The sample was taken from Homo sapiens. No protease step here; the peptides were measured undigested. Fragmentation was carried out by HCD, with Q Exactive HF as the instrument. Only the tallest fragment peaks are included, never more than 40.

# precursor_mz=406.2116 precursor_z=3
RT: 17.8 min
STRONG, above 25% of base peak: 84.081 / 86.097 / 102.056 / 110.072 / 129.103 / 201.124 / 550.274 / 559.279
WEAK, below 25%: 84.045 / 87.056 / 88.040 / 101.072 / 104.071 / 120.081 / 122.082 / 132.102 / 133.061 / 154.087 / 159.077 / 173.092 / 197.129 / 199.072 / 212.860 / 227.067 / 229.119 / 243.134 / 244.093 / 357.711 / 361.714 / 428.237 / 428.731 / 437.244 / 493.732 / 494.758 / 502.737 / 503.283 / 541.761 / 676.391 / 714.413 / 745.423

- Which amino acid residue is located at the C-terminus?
  That is leucine or isoleucine (L/I).

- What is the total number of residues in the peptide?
  10 residues.

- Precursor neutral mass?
  The m/z less the proton mass (1.00728), all multiplied by 3, is 1215.613 Da.

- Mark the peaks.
  84.081	immonium K-NH3
86.097	immonium L/I
559.279	y9++
201.124	a2
550.274	y9-H2O++
102.056	immonium E
494.758	y8++
132.102	y1
84.045	immonium E-H2O
243.134	y2-H2O
101.072	immonium Q
428.731	y7-NH3++
229.119	b2
745.423	y6
428.237	y7-H2O++
87.056	immonium N
437.244	y7++
88.040	immonium D
503.283	y4

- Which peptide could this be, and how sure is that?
  VEDQNKKNEL (99%)

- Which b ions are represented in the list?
  b2.

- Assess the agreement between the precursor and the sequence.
  The m/z calculates to 406.2105, so the error is +2.8 ppm.

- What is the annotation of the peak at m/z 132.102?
  The identity of the m/z 132.102 peak is y1: the last residue (L), charge 1+.

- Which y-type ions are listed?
  y1, y4, y6, y7, y8 and y9.